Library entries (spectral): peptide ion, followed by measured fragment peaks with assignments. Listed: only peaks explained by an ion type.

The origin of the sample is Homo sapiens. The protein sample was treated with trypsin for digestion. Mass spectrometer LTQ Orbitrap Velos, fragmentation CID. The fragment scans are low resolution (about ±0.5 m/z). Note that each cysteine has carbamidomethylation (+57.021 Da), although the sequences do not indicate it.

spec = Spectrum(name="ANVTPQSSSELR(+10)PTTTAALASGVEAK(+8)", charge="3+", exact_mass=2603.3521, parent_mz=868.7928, mz=[386.27, 669.35, 740.28, 802.51, 954.09, 997.58, 1047.72, 1061.65, 1110.16, 1160.31, 1324.58], intensity=[2, 2, 15, 6, 6, 13, 3, 5, 100, 14, 3], annotation=["b4", "y7", "b14++", "y16++", "y19++", "y20++", "b21++", "y21++", "y22++", "y23++", "y14"])
Confidence in the match: 98%

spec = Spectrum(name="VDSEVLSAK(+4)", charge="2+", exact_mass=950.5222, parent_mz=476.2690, mz=[187.09, 215.06, 369.19, 413.16, 422.33, 431.09, 521.28, 522.32, 625.29, 650.44, 719.41, 737.39, 738.37, 852.40], intensity=[11, 32, 36, 23, 39, 13, 45, 15, 10, 17, 18, 100, 33, 27], annotation=["a2", "b2", "y7++", "b4-H2O", "y4", "b4", "y5", "y5 isotope", "b6-H2O", "y6", "y7-H2O", "y7", "y7 isotope", "y8"])
Confidence in the match: 99%

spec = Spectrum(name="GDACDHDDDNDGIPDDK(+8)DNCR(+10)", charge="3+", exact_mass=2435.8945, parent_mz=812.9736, mz=[413.24, 459.27, 519.29, 574.22, 575.27, 635.39, 710.35, 711.25, 718.84, 749.53, 751.99, 776.58, 825.36, 940.47, 1001.20, 1037.36, 1038.40, 1115.28, 1230.32, 1231.42, 1287.42, 1288.41, 1400.51, 1401.41], intensity=[13, 12, 85, 12, 5, 8, 13, 5, 11, 9, 9, 19, 13, 13, 8, 100, 39, 7, 14, 8, 22, 14, 23, 13], annotation=["y6++", "y3", "b5 or y8++", "y4", "y4 isotope", "b12-H2O++", "y5", "y5 isotope", "y12++", "b14++", "b20+++", "y13++", "y6", "y7", "b9", "y8", "y8 isotope", "b10", "b11", "b11 isotope", "b12", "b12 isotope", "b13", "b13 isotope"])
Confidence in the match: 99%